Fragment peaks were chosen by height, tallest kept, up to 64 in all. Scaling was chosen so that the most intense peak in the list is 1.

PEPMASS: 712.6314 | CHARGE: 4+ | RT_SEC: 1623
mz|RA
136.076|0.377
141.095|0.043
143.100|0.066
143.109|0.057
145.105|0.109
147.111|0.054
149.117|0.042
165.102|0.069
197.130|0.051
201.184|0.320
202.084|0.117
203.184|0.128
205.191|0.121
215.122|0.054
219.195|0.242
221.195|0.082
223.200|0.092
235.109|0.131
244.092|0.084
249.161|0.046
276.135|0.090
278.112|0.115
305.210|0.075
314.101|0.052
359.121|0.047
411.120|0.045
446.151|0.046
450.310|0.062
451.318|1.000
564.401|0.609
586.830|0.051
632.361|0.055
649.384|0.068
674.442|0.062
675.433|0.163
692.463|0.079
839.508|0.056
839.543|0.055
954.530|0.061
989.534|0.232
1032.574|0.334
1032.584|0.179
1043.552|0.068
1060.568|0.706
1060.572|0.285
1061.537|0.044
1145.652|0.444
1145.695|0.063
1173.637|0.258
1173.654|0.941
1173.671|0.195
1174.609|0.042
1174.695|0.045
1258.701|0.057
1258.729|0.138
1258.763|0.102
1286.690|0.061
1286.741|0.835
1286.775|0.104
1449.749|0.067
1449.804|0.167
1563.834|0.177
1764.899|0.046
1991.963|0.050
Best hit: (+304.21)-TSRPENAIIYNSNEDFQIK(+304.21)
Match confidence: high, 99%
Modifications: an iTRAQ 8-plex tag on the N-terminus and an iTRAQ 8-plex tag on K19 | Calculated monoisotopic mass: 2846.5024 Da | Precursor error: -2.1 ppm | Matched intensity: 65% | Measured neutral mass: 2846.496 Da | Residues whose order the peaks leave open: T1-R3, P4-N6, S12-N13, E14-D15
Peak identities: 136.076 -> imm(Y), 202.084 -> NS internal, 244.092 -> EN internal, 276.135 -> FQ internal, 278.112 -> YN internal, 305.210 -> cleaved tag, 359.121 -> NED internal, 446.151 -> SNED internal, 451.318 -> y1, 564.401 -> y2, 632.361 -> b3-NH3, 649.384 -> b3, 675.433 -> y3-NH3, 692.463 -> y3, 839.543 -> y4, 989.534 -> b6, 1032.574 -> a7, 1043.552 -> b7-NH3, 1060.568 -> b7, 1145.652 -> a8, 1173.654 -> b8, 1286.741 -> b9, 1449.804 -> b10, 1563.834 -> b11, 1764.899 -> b13, 1991.963 -> b15-NH3

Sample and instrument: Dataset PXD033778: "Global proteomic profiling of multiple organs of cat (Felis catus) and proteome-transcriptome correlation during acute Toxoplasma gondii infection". Sample: Felis catus. Conditions of this sample: time: 7 days post-infection. The proteins had been digested by trypsin. Spectra were acquired on TripleTOF 5600.